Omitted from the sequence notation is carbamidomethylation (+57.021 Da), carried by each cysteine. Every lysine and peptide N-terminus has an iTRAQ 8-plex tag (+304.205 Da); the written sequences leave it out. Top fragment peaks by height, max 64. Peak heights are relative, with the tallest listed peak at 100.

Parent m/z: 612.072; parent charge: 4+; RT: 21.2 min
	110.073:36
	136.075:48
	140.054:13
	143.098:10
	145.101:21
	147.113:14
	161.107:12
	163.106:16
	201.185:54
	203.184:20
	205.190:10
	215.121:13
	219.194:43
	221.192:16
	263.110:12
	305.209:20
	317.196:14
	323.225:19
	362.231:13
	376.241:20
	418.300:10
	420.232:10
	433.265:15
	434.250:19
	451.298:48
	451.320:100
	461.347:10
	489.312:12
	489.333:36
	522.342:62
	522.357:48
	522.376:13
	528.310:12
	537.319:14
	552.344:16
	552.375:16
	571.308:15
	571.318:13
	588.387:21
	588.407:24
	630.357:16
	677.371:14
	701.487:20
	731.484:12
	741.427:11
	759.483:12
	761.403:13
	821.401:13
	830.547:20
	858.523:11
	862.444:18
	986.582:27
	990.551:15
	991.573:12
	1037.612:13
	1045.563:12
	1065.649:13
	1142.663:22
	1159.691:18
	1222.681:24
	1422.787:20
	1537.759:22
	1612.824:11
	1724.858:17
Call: RLNAVQSSFDDADSIAK - 98%
Calculated monoisotopic mass: 2444.3121 Da | Intensity explained: 27% | Cleavages seen: 9 of 16 | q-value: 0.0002 | Species: Arachis hypogaea | Residues whose order the peaks leave open: R1-A4, S8-D10, A12-D13, S14-I15
Annotation: 451.320 y1 | 522.357 y2 | 986.582 b6 | 1142.663 b8-H2O | 1537.759 b11 | 305.209 cleaved tag | 1422.787 b10 | 830.547 a5 | 862.444 b13++ | 537.319 b7++ | 731.484 a4 | 528.310 b7-H2O++ | 759.483 b4 | 858.523 b5

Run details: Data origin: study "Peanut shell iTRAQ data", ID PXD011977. Derived from Arachis hypogaea. Conditions of this sample: run type: fraction series; material: shell; extract: high-pH reversed-phase peptide fraction; itraq channels: mixed treatment conditions. The protease here was trypsin. Acquired on TripleTOF 5600.